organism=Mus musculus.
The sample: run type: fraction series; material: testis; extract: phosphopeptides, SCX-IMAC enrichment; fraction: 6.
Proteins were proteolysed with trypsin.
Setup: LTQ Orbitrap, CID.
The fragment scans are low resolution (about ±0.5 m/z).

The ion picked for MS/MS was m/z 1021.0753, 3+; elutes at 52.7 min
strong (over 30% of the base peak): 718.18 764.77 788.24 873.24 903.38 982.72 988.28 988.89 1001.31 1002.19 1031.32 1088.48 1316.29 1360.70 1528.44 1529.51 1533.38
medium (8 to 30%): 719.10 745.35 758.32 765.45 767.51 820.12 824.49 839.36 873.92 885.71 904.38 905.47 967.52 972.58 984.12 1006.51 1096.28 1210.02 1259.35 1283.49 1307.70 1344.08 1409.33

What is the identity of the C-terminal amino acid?
Lysine [K].

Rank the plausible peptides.
1) GS(ph)RDFGWDPC(cam)FQPDGYEQTYAEMPK (99%)

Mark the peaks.
- 839.36: y7
- 967.52: y8 +Q
- 1096.28: y9 +E
- 1259.35: y10 +Y
- 1316.29: y11 +G
- 1528.44: y13 +PD
- 764.77: y13^2
- 982.72: y16^2 +C(cam)FQ
- 1031.32: y17^2 +P
- 1088.48: y18^2 +D
- 1210.02: y20^2 +GW
- 1283.49: y21^2 +F
- 1001.31: b8
- 1533.38: b12
- 767.51: b12^2
- 873.24: b14^2 +PD
- 1344.08: b22^2
- 788.24: b7-H3PO4
- 984.12: b8-NH3
- 718.18: b12-H3PO4^2
- 758.32: b12-H2O^2
- 824.49: b14-H3PO4^2
- 1360.70: b23-H3PO4^2
- 1409.33: b23^2 or b24-H3PO4^2
- 988.89: precursor-H3PO4^3
- 1002.19: b8 13C
- 1529.51: y13 13C

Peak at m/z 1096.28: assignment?
m/z 1096.28 is due to y9, that is, the last 9 residues (EQTYAEMPK), charge 1+.

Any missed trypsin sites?
The number of missed sites is 1: after R3.